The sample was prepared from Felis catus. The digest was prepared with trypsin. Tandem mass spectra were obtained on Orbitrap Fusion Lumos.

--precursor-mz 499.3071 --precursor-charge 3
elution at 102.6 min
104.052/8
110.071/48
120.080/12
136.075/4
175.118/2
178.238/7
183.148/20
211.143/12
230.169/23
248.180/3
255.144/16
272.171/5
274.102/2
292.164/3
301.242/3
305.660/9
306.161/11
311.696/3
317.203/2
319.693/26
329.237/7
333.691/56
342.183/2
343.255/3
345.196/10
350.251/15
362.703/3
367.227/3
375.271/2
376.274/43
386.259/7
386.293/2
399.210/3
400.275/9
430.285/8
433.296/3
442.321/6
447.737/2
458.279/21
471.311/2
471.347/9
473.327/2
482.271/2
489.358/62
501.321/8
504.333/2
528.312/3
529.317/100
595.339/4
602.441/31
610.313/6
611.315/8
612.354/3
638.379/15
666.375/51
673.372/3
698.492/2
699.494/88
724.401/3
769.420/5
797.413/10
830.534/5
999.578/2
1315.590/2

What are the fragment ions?
y1 376.27, y2 489.36, y3 602.44, y4 699.49, y4(2+) 350.25, y5 830.53, b1 345.20, b2 458.28, b3 529.32, b4 666.38, b4(2+) 333.69, b5 797.41, b5(2+) 399.21, b6(2+) 447.74, y2-H2O 471.35, a1 317.20, a2 430.29, a3 501.32, a4 638.38, a5 769.42, int. PL-CO 183.15, int. PL 211.14, int. MPL 342.18, M immonium 104.05, H immonium 110.07, tag ion 230.17

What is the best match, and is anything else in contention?
(+229.16)-DLAHMPLLK(+229.16)
Confidence: almost certain

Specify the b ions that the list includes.
b1, b2, b3, b4, b5 and b6.

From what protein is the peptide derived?
Cytochrome P450 family 27 subfamily A member 1 (CYP27A1, A0ABI7YWZ8), residues 382 to 390.

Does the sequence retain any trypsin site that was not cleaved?
Missed cleavages: none.

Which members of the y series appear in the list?
y1, y2, y3, y4 and y5.